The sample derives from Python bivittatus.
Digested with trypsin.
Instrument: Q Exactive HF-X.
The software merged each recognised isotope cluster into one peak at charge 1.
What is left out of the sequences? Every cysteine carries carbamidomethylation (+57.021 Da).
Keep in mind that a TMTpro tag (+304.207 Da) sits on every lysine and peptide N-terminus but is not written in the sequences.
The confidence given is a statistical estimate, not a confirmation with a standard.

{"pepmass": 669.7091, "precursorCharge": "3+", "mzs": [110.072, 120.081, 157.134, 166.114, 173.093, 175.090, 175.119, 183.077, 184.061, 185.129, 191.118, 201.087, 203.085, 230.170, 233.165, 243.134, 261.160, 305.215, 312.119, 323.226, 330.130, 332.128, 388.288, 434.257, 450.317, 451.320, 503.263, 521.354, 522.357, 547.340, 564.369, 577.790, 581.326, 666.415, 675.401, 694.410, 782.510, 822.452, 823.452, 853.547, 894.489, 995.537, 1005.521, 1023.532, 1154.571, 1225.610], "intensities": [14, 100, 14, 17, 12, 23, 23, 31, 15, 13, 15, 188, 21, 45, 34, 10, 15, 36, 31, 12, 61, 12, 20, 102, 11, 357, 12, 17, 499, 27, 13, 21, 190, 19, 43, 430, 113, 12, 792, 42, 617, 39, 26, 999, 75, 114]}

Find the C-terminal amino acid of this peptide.
Lysine, written K.

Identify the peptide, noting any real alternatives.
#1 EFIEAEMALFAK [very high]

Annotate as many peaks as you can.
1023.532 = b6; 823.452 = b4; 894.489 = b5; 522.357 = y2; 694.410 = b3; 451.320 = y1; 581.326 = b2; 201.087 = int(EA); 1225.610 = b8; 782.510 = y4; 434.257 = b1; 120.081 = immonium F; 1154.571 = b7; 330.130 = int(EAE); 853.547 = y5; 995.537 = a6; 305.215 = cleaved tag; 233.165 = int(FI-CO); 183.077 = int(EA-H2O); 312.119 = int(EAE-H2O); 1005.521 = b6-H2O; 175.090 = int(MA-CO); 203.085 = int(MA); 666.415 = a3; 261.160 = int(FI); 157.134 = int(AL-CO); 185.129 = int(AL); 332.128 = int(AEM); 173.093 = int(EA-CO); 243.134 = int(IE)

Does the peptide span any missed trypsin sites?
Missed cleavages: none.